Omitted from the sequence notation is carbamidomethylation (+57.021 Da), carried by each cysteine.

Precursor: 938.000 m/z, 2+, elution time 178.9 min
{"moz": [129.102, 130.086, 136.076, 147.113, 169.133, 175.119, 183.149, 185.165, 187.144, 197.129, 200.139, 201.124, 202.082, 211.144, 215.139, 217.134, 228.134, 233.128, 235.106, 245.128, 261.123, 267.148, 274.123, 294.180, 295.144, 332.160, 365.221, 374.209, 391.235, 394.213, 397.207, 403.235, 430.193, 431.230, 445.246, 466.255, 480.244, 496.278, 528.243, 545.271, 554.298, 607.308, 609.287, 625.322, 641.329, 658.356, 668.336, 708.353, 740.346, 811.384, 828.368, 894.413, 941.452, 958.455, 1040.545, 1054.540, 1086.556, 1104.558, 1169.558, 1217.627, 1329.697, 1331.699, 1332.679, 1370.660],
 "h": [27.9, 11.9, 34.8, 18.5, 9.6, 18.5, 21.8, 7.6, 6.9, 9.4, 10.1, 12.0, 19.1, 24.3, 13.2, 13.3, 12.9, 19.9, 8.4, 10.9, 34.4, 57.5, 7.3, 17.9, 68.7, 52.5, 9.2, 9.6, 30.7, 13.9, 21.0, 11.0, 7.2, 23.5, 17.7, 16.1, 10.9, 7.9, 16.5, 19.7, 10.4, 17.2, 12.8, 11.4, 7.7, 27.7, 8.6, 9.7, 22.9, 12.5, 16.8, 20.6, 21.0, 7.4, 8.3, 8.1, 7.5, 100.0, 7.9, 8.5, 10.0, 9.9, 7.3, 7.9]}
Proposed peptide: IPYAVNIPLGEVEDAFK - 99%
Modifications: none
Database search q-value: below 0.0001
Residues whose order the peaks leave open: I1-P2, P8-L9, G10-E11
Interpreted peaks:
m/z 129.10: y1-18
m/z 130.09: y1-17
m/z 136.08: imm. Y
m/z 147.11: y1
m/z 183.15: a2
m/z 211.14: b2
m/z 294.18: y2
m/z 332.16: PYA internal
m/z 365.22: y3
m/z 374.21: b3
m/z 397.21: PLGE internal
m/z 431.23: PYAV internal
m/z 445.25: b4
m/z 480.24: y4
m/z 496.28: PLGEV internal
m/z 545.27: PYAVN internal
m/z 609.29: y5
m/z 625.32: PLGEVE internal
m/z 641.33: b6-17
m/z 658.36: b6
m/z 708.35: y6
m/z 894.41: y8
m/z 1086.56: y10-18
m/z 1104.56: y10
m/z 1217.63: y11
m/z 1331.70: y12
Another precursor seems to contribute: FFVLNSDIICNYPFK, charge 2, m/z 938.96; its peaks: b2 295.14, y3 391.24, b3 394.21, y4 554.30, y5 668.34, y6 828.37, y7 941.45, y8 1054.54, y9 1169.56

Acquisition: The biological material was derived from Schistosoma mansoni. The protein sample was treated with trypsin for digestion.